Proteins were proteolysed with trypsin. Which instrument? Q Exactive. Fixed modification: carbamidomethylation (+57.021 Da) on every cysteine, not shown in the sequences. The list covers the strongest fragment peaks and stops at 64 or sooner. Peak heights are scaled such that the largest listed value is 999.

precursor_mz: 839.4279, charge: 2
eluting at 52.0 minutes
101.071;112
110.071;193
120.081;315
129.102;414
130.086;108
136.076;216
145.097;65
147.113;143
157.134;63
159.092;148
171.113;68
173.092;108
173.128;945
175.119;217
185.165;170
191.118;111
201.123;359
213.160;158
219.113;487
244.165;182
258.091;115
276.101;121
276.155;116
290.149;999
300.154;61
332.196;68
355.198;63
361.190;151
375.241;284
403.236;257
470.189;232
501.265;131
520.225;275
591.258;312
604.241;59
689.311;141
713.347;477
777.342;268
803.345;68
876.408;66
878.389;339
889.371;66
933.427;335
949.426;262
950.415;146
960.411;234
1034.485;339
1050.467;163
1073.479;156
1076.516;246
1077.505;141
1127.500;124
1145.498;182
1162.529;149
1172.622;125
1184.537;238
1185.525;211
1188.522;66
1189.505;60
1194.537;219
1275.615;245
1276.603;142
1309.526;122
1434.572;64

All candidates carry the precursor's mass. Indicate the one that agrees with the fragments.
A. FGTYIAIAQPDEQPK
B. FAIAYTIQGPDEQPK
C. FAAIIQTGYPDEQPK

C

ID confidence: 99%
Assigned peaks: imm Q = 101.071; imm F = 120.081; y1-H2O = 129.102; y1-NH3 = 130.086; imm Y = 136.076; y1 = 147.113; a2 = 191.118; b2 = 219.113; y2 = 244.165; b3 = 290.149; y3-NH3 = 355.198; a4 = 375.241; b4 = 403.236; int. PDEQ = 470.189; y4 = 501.265; y6 = 713.347; y7 = 876.408; y8 = 933.427; y9 = 1034.485; y10-NH3 = 1145.498; y10 = 1162.529; y11 = 1275.615